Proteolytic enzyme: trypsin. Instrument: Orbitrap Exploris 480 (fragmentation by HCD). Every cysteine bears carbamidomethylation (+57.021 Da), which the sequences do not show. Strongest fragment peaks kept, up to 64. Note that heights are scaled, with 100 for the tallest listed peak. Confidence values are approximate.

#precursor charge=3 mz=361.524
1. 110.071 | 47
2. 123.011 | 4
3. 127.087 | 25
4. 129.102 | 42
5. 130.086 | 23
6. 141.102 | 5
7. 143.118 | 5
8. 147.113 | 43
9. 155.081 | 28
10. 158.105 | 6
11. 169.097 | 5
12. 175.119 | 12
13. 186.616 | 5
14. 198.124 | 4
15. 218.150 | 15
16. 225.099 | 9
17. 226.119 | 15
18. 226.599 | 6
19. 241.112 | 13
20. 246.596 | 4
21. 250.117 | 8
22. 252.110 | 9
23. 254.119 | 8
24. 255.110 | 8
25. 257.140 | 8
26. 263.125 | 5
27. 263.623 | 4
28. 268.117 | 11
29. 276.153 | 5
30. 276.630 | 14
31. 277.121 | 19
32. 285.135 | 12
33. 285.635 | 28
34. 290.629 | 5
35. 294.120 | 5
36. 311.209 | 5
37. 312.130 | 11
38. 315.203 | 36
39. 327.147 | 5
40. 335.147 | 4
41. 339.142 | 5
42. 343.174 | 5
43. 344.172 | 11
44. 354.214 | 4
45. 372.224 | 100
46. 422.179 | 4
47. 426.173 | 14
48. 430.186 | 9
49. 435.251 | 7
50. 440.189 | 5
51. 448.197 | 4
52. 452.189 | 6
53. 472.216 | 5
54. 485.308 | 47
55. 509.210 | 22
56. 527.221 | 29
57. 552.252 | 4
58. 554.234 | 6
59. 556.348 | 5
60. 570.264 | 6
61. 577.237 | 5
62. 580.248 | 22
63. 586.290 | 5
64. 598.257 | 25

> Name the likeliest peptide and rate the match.
SSHNTAIGPAK
Match probability: 99%

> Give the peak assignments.
y4: 372.224
y5: 485.308
imm. H: 110.071
y1: 147.113
y1-H2O: 129.102
y3: 315.203
b5: 527.221
internal GP: 155.081
internal GP-CO: 127.087
b6: 598.257
y1-NH3: 130.086
b5-H2O: 509.210
b6-H2O: 580.248
internal GPA: 226.119
y2: 218.150
b4: 426.173
b3: 312.130
internal SH: 225.099
internal HN: 252.110
b5-H2O^2+: 255.110
a6: 570.264
y3^2+: 158.105
y4^2+: 186.616
internal SHN: 339.142
y6: 556.348
b3-H2O: 294.120
internal PA: 169.097
internal PA-CO: 141.102
b6-H2O^2+: 290.629
internal SHNT: 440.189
y4-H2O: 354.214

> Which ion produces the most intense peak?
At m/z 372.224 the ion is y4, which denotes the last 4 residues (GPAK), charge 1+.

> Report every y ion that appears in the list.
y1, y2, y3, y4, y5 and y6.